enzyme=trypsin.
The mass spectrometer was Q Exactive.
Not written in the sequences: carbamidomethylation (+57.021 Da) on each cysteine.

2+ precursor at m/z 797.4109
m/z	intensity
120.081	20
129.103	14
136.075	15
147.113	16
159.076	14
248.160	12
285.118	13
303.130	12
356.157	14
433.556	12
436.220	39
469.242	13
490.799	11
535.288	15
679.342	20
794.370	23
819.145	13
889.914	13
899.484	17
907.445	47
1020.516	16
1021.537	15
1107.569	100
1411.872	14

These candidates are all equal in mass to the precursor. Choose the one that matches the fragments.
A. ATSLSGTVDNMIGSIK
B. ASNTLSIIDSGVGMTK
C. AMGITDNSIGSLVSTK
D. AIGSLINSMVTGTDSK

Answer: B
Ion types: b and y; matched: 1 for A, 9 for B, 2 for C and 1 for D.

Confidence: 99%
Fragment matches:
ion	m/z
y1 +K	147.113
y2 +T	248.160
y4 +GM	436.220
y5 +V	535.288
y7 +SG	679.342
y8 +D	794.370
y9 +I	907.445
y11 +SI	1107.569
b2 +AS	159.076
y1-H2O	129.103
b4-H2O	356.157
b5-H2O	469.242
internal SNT-H2O	285.118
internal SNT	303.130